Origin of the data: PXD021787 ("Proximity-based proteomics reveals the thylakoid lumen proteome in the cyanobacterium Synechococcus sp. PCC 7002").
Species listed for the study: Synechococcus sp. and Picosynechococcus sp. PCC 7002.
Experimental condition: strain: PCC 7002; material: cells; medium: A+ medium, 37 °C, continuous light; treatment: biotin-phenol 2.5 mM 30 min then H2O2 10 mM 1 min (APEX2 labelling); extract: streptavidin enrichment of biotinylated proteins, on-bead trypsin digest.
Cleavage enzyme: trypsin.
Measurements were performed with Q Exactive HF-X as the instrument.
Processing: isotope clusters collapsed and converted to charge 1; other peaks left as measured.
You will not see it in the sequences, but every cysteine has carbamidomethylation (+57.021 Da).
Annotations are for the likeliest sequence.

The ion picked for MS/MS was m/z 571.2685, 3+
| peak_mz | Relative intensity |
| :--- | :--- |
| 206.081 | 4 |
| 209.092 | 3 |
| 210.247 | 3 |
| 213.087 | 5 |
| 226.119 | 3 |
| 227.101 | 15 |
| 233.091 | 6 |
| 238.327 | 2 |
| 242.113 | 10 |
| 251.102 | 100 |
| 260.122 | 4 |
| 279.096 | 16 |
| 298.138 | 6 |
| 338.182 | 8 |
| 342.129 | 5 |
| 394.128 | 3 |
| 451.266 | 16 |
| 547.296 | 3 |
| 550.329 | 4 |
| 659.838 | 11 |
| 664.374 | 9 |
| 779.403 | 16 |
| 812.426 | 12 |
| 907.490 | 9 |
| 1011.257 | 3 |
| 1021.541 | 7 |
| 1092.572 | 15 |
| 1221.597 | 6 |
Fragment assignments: 338.182 y2 +YR; 451.266 y3 +L; 550.329 y4 +V; 664.374 y5 +N; 779.403 y6 +D; 907.490 y7 +K; 1021.541 y8 +N; 1092.572 y9 +A; 659.838 y11++ +PE; 279.096 b2 +DY; 394.128 b3 +D; 251.102 a2; 209.092 int(PE-H2O); 213.087 int(DP); 227.101 int(PE); 298.138 int(PEA); 342.129 int(DPE)
Peptide call: DYDPEANKDNVLYR
Match confidence: very strong, 99%
Theoretical neutral mass: 1710.7849 Da | Matched intensity: 82% | Cleavages seen: 10 of 13 | Protein: Photosystem I P700 chlorophyll a apoprotein A2 (psaB, P17155) | Residues: 397-410 | Observed mass: 1710.784 Da